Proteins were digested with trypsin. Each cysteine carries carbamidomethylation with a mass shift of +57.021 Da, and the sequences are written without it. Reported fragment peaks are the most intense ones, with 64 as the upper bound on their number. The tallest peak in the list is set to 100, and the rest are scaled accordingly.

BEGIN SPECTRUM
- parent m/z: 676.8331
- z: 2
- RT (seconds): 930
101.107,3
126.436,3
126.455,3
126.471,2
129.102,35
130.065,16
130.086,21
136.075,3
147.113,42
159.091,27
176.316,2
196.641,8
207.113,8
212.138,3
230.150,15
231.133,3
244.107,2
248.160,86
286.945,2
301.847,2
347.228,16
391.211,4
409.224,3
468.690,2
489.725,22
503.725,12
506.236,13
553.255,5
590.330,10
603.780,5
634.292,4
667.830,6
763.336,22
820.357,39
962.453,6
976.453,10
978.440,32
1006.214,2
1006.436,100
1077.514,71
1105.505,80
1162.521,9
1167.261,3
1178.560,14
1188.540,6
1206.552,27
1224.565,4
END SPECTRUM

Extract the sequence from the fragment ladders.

The precursor's neutral mass is 1351.652 Da, given m/z 676.8331 and charge 2+.

y series read C-terminus first; origin at water plus a proton (19.018):
y1 147.113: +128.095 = K
y2 248.160: +101.047 = T
y3 347.228: +99.068 = V
y5 590.330: +243.102 = a gap consistent with D + K, or D + Q, or E + N, or G + W
y 962.453: +372.123 = a stretch that the mass alone does not identify
Remainder from the last y ion to MH+: 390.21 = a stretch that the mass alone does not identify

b ladder, starting at 1.007 for a proton, read from the N-terminus:
b 391.211: +390.204 = a stretch that the mass alone does not identify
b 506.236: +115.025 = D
b 634.292: +128.056 = Q
b 763.336: +129.044 = E
b 820.357: +57.021 = G
b 1006.436: +186.079 = W
b 1105.505: +99.069 = V
b 1206.552: +101.047 = T
From the last b ion up to MH+ less water: 128.10 = K

The steps fix <390.204>DQEGWVTK, where a mass stands for residues that they leave open.

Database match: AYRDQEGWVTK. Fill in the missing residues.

AYR accounts for the 390.204 gap (calc. 390.202).
The peptide's calculated mass is 1351.652 Da.

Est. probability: 99%
Explained peaks: imm(K) (101.107), y_1-18 (129.102), y_1-17 (130.086), imm(Y) (136.075), y_1 (147.113), imm(W) (159.091), a_2 (207.113), y_2-18 (230.150), y_2-17 (231.133), GW internal (244.107), y_2 (248.160), y_3 (347.228), b_3 (391.211), b_8^2+ (503.725), b_4 (506.236), b_9^2+ (553.255), y_5 (590.330), b_10^2+ (603.780), b_5 (634.292), precursor-18^2+ (667.830), b_6 (763.336), b_7 (820.357), y_8 (962.453), a_8 (978.440), b_8 (1006.436), a_9 (1077.514), b_9 (1105.505), a_10 (1178.560), b_10-18 (1188.540), b_10 (1206.552)